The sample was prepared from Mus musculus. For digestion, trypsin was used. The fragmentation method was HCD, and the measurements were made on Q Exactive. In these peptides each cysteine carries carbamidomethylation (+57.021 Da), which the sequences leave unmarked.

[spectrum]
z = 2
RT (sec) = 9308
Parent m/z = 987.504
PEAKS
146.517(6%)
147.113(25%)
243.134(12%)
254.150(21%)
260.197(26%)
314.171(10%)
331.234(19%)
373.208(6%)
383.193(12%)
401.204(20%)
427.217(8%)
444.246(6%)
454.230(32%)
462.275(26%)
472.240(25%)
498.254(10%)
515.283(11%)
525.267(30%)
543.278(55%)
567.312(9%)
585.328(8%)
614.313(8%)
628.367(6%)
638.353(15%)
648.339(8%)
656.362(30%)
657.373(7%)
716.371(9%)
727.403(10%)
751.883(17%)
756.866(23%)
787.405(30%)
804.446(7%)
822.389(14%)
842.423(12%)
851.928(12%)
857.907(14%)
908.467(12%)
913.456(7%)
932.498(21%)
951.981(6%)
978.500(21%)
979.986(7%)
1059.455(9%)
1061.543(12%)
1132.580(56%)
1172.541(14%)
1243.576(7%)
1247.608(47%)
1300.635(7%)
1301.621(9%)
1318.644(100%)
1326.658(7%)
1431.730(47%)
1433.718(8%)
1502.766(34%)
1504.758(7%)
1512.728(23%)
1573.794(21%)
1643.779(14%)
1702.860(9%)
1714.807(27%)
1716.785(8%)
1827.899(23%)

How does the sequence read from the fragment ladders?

The neutral mass is 1972.993 Da for the 2+ precursor at m/z 987.504.

y series | from C-terminus | start H2O + H+ (19.018):
y1 147.113: +128.095 = K
y2 260.197: +113.084 = L/I
y3 331.234: +71.037 = A
y4 462.275: +131.041 = M
y ion 648.339: +186.064 = possibly W, or A + D, or E + G
y ion 804.446: +156.107 = R
y ion 932.498: +128.052 = Q
y ion 1061.543: +129.045 = E
y ion 1132.580: +71.037 = A
y ion 1247.608: +115.028 = D
y ion 1318.644: +71.036 = A
y ion 1431.730: +113.086 = L/I
y ion 1502.766: +71.036 = A
y ion 1573.794: +71.028 = A
Subtracting the last y ion from MH+: 400.21 = a gap that this step does not resolve

Take a proton (1.007) as the start and read the b series from the N-terminus:
b ion 401.204: +400.197 = a gap that this step does not resolve
b ion 472.240: +71.036 = A
b ion 543.278: +71.038 = A
b ion 656.362: +113.084 = L/I
b ion 727.403: +71.041 = A
b ion 842.423: +115.020 = D
b ion 913.456: +71.033 = A
b ion 1326.658: +413.202 = a gap that this step does not resolve
b ion 1512.728: +186.070 = possibly W, or A + D, or E + G
b ion 1643.779: +131.051 = M
b ion 1714.807: +71.028 = A
b ion 1827.899: +113.092 = L/I
Gap between the last b ion and the whole peptide (MH+, less water): 128.09 = K

Result: [400.197 Da]AALADAEQR[186.070 Da]MALK, incomplete where a mass is shown. I and L are not distinguished.

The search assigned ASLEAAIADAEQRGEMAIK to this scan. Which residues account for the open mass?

ASLE weighs 400.196, for the gap of 400.197.
GE weighs 186.064, for the gap of 186.070.
Total: 1972.989 Da calculated, 1972.993 Da from the precursor.

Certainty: firm
Assigned peaks: y1+ (147.11); internal LE (243.13); b3-H2O+ (254.15); y2+ (260.20); internal LEA (314.17); y3+ (331.23); a4+ (373.21); b4-H2O+ (383.19); b4+ (401.20); a5+ (444.25); b5-H2O+ (454.23); y4+ (462.28); b5+ (472.24); a6+ (515.28); b6-H2O+ (525.27); b6+ (543.28); a7+ (628.37); b7-H2O+ (638.35); y6+ (648.34); b7+ (656.36); y13++ (716.37); b8+ (727.40); y14++ (751.88); b15++ (756.87); y15++ (787.41); y7+ (804.45); b16++ (822.39); b9+ (842.42); y16++ (851.93); b17++ (857.91); y17++ (908.47); b10+ (913.46); y8+ (932.50); y18++ (951.98); precursor-H2O++ (978.50); y9+ (1061.54); y10+ (1132.58); y11+ (1247.61); y12-H2O+ (1300.64); y12-NH3+ (1301.62); y12+ (1318.64); b13+ (1326.66); y13+ (1431.73); y14+ (1502.77); b15+ (1512.73); y15+ (1573.79); b16+ (1643.78); y16+ (1702.86); b17+ (1714.81); b18+ (1827.90)